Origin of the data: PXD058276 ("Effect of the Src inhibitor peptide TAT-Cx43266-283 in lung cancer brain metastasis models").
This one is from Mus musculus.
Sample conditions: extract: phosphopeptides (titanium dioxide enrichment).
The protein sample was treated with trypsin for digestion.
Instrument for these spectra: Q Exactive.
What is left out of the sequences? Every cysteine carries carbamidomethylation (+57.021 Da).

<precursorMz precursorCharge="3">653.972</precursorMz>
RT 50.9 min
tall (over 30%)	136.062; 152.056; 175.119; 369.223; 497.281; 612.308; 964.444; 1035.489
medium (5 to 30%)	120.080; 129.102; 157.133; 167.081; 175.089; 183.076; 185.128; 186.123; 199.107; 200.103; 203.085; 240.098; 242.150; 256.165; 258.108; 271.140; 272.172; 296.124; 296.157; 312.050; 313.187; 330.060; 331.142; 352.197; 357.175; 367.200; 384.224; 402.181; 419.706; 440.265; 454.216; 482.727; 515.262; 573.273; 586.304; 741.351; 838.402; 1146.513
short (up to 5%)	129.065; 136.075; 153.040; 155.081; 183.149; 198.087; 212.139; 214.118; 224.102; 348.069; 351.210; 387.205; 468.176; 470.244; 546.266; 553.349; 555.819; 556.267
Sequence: MAQALALQAGS(+79.97)PEDGAPPR (confidence 0.99)
PTMs: phosphorylation on S11 | Chemical formula: C79H131N24O30PS | Protein's organism: Mus musculus | Neutral mass: 1958.894 Da
Labelled peaks:
y3: 369.223
y5: 497.281
y6: 612.308
y1: 175.119
y11-H3PO4: 1035.489
y10-H3PO4: 964.444
y8: 838.402
b3: 331.142
int(AQ): 200.103
a2: 175.089
int(AL): 185.128
int(QAL): 313.187
b2: 203.085
int(AL-CO): 157.133
y7: 741.351
int(LQ): 242.150
b6: 586.304
int(ALA): 256.165
b4: 402.181
int(AQAL): 384.224
y9-H3PO4^2: 454.216
b5: 515.262
y2: 272.172
y4: 440.265
y8^2: 419.706
y3-NH3: 352.197
y10-H3PO4^2: 482.727
int(AQA): 271.140
int(AG): 129.065